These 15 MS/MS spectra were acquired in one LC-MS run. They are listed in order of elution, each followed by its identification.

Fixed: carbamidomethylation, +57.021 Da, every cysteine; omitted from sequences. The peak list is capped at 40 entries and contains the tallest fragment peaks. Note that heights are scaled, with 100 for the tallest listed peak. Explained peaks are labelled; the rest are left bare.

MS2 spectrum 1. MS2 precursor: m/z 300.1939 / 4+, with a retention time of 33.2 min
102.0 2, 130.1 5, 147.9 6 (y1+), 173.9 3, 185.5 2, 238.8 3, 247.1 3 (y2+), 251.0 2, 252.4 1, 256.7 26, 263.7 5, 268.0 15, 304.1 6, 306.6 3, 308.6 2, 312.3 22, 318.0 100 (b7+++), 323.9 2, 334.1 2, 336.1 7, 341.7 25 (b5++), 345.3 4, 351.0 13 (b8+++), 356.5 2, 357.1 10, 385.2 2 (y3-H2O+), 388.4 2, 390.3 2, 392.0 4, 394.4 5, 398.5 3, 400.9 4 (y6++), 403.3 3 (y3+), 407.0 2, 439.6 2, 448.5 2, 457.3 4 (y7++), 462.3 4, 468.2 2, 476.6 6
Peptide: RKLRQLRVE (confident)
Observed mass: 1196.746 Da; Stretches of unproven order: R1-K2, R4-Q5

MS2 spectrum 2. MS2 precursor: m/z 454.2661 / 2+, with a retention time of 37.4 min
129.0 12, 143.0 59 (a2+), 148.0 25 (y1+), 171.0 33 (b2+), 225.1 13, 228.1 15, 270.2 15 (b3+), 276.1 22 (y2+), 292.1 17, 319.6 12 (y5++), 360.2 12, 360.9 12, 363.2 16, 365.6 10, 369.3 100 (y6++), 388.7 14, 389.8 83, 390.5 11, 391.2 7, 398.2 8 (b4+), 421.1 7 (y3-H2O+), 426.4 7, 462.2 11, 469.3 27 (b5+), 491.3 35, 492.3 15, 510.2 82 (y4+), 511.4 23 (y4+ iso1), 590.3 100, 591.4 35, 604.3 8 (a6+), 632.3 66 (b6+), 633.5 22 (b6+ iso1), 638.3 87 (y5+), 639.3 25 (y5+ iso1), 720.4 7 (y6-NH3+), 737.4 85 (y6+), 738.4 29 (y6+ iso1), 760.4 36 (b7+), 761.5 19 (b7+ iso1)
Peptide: GIVKAYKE (confident)
Observed mass: 906.518 Da; Stretches of unproven order: G1-I2

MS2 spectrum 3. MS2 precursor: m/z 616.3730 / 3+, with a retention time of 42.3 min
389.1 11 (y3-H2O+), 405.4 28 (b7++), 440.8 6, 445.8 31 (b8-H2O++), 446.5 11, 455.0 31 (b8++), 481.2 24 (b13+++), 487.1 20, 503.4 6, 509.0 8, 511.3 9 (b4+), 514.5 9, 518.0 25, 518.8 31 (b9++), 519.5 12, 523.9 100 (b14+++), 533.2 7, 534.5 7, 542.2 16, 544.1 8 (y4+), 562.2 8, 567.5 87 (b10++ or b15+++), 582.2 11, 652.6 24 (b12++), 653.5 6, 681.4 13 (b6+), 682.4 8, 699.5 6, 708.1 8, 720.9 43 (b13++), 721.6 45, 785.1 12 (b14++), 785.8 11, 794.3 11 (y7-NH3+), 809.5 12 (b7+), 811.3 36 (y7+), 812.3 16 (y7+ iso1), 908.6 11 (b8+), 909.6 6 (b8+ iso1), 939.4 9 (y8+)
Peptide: RILKVAKVKPAVHQME (confident)
Observed mass: 1846.097 Da; Stretches of unproven order: R1-K4, V5-A6, P10-V12, M15-E16

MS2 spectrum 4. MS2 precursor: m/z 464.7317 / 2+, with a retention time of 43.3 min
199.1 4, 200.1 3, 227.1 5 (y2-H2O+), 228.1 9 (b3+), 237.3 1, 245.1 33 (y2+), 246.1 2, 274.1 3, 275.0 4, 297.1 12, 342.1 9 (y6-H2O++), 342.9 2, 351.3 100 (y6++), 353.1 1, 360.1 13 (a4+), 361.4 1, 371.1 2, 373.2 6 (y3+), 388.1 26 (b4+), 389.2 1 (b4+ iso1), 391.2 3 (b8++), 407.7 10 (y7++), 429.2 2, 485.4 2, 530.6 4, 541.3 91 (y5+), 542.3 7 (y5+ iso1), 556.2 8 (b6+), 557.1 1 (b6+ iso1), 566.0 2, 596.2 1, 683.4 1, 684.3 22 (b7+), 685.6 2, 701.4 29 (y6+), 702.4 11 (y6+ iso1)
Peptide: GGICPAKPE (confident)
Observed mass: 927.449 Da; Stretches of unproven order: P5-A6

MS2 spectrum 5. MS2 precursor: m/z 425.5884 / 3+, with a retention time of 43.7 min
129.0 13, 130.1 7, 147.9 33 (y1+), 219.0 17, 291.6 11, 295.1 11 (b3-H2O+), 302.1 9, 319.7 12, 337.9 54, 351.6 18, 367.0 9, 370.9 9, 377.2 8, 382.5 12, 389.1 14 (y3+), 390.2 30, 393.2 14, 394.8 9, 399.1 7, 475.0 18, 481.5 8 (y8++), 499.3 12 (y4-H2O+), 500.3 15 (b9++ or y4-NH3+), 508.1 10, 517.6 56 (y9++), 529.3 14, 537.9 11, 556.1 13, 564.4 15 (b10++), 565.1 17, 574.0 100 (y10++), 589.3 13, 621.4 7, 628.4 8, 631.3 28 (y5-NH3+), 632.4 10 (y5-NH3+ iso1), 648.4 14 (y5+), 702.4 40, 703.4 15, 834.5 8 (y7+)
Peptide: KLAKSVMQLKE (confident)
Observed mass: 1273.743 Da; Stretches of unproven order: S5-V6, M7-Q8, L9-K10

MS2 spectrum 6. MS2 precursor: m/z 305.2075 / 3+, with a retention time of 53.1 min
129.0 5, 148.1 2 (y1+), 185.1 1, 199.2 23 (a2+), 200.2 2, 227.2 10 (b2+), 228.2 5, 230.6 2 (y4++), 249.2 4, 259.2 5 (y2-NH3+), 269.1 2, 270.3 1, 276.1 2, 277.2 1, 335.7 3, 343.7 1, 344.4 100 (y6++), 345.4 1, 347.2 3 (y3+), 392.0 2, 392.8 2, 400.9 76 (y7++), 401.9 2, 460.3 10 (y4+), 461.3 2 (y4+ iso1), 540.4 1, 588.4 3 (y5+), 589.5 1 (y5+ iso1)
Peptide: LLVKLAKE (confident)
Observed mass: 912.601 Da; Stretches of unproven order: A6-K7

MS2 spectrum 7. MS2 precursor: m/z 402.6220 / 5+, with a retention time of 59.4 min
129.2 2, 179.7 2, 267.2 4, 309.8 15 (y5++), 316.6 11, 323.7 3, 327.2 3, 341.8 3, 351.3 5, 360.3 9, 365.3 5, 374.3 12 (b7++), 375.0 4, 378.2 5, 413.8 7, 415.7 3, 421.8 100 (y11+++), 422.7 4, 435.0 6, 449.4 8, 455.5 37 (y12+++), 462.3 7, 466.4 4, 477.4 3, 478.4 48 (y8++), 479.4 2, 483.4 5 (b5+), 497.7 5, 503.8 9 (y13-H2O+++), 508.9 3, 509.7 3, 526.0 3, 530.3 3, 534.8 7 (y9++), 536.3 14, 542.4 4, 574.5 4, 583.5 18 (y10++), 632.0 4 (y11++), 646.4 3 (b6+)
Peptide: SKGLPYTPPLSLHDKARE (confident)
Observed mass: 2008.074 Da; Stretches of unproven order: S1-P5, S11-H13, D14-E18

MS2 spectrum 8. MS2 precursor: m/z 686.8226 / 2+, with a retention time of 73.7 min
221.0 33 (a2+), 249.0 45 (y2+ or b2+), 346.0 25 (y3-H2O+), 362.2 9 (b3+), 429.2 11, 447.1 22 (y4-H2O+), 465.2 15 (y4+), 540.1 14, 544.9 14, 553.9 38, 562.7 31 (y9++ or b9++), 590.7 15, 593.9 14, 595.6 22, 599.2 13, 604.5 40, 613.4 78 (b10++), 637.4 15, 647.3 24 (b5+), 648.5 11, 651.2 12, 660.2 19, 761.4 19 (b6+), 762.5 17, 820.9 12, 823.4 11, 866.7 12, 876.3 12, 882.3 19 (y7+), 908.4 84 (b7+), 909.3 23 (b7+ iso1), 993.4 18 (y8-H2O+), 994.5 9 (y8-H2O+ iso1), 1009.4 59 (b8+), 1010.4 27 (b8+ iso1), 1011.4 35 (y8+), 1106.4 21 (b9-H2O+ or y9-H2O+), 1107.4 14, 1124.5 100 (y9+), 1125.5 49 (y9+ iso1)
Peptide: TFIERNFTDTE (confident)
Observed mass: 1371.631 Da; Stretches of unproven order: T1-F2, D9-T10

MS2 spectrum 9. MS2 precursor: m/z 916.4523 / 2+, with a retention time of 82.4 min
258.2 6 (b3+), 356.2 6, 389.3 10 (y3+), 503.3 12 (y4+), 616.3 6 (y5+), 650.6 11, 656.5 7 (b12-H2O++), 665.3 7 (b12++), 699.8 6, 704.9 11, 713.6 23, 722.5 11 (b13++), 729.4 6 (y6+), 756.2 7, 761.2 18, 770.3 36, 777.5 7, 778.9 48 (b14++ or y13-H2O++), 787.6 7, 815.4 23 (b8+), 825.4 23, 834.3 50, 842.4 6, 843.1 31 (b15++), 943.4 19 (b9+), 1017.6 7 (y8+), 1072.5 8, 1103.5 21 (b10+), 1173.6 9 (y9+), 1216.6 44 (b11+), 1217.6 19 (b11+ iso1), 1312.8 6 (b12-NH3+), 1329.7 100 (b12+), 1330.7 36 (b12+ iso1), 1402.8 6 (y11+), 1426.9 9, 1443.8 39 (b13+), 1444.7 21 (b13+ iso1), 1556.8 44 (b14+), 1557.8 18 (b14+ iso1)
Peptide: GTVGDQTRQCLLNLQE (confident)
Observed mass: 1830.890 Da; Stretches of unproven order: G1-V3, G4-D5, Q6-T7

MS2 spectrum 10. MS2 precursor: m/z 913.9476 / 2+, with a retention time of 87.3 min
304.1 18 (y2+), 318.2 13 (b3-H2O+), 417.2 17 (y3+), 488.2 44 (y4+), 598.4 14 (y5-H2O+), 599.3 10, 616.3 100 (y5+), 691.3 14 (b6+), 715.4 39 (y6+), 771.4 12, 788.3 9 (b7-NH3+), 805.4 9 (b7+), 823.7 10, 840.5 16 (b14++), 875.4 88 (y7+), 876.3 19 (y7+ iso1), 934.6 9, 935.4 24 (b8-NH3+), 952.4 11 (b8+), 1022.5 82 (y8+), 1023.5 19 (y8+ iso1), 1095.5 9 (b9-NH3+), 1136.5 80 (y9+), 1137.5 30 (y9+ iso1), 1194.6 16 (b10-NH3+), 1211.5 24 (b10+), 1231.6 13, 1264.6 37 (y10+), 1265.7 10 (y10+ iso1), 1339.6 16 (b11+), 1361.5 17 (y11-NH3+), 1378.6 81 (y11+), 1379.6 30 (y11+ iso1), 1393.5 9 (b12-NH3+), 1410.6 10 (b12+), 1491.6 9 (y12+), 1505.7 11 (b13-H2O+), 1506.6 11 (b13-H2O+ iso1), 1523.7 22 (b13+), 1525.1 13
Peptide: ATYINQNFCVQALRE (confident)
Observed mass: 1825.881 Da; Stretches of unproven order: A1-Y3

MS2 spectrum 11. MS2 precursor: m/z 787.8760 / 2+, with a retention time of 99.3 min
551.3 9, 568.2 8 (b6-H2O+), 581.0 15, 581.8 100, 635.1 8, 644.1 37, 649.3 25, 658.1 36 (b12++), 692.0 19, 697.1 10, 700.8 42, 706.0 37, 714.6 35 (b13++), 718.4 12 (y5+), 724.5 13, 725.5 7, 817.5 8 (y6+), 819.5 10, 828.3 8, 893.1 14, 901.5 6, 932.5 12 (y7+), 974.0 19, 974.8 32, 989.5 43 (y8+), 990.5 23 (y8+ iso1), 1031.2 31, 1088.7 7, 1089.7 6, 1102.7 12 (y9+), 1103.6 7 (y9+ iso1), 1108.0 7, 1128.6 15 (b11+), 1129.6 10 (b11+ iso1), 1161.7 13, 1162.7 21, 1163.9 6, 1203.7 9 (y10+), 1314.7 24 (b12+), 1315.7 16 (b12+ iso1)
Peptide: ANDATLGDVDRWIE (confident)
Observed mass: 1573.737 Da; Stretches of unproven order: A1-A4, D10-R11

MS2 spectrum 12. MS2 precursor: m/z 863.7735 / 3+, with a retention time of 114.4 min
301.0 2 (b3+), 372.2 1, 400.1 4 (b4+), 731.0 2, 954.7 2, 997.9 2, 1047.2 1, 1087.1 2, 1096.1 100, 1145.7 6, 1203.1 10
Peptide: NADVPVSSPDYLKDLVNALNTSKE (fairly confident)
Observed mass: 2588.299 Da; Stretches of unproven order: N1-D3, P5-E24

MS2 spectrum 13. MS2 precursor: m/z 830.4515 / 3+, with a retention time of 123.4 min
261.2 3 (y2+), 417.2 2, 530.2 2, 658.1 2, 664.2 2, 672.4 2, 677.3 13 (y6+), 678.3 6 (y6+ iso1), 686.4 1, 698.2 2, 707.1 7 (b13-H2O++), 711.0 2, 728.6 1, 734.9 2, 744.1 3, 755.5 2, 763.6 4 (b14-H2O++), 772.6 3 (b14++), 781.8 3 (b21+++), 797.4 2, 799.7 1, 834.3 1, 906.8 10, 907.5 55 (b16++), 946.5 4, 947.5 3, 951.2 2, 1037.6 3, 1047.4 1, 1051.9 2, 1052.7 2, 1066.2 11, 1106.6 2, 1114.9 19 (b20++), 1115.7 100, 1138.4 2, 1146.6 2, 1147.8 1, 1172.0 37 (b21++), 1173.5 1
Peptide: LTATPDRVDNFLSLLRPYGVLE (fairly confident)
Observed mass: 2488.333 Da; Stretches of unproven order: L1-L14, L15-R16, P17-V20

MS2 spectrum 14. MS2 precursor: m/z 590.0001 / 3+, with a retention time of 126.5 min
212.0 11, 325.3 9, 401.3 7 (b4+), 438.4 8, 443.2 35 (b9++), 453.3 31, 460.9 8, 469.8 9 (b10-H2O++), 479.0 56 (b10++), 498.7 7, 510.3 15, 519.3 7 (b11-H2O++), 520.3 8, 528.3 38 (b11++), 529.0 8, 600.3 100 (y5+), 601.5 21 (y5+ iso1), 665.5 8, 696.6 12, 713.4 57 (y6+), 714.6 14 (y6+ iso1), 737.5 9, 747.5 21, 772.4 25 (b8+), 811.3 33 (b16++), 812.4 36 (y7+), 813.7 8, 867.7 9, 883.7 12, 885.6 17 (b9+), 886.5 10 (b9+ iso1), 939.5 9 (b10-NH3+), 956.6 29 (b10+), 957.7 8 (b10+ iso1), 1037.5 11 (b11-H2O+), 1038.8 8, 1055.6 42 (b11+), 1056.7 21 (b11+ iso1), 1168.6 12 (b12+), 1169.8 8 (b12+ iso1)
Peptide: LTSVGSLNLAVLPNLQE (fairly confident)
Observed mass: 1766.978 Da; Stretches of unproven order: L1-V4, G5-N8, P13-Q16

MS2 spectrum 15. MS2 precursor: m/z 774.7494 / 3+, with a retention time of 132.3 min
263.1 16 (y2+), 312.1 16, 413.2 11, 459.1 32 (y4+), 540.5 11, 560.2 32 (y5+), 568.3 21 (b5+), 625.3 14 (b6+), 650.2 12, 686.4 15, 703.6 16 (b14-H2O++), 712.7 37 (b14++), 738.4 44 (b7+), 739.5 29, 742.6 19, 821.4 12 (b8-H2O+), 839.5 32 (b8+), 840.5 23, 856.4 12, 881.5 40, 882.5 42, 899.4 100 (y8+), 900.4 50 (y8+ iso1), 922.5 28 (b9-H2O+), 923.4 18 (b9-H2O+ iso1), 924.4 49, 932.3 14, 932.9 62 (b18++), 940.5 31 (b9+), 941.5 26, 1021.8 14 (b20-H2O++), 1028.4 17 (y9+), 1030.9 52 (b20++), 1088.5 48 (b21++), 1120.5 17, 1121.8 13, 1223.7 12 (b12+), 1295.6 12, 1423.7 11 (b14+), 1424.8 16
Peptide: LLDLIGLTTPSVAEPLETPVDE (confident)
Observed mass: 2321.226 Da; Stretches of unproven order: L1-I5, P10-V12, P15-E17, P19-V20

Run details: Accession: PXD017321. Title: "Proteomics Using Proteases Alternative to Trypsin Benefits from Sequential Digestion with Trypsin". Biological source: Schizosaccharomyces pombe OY26. Recorded for this sample: strain: oy26; material: whole cell lysate; extract: in-gel digest with GluC. Cleaved with Glu-C. Fragmentation was carried out by CID, with LTQ Orbitrap Elite as the instrument. The fragment scans are low resolution (about ±0.5 m/z).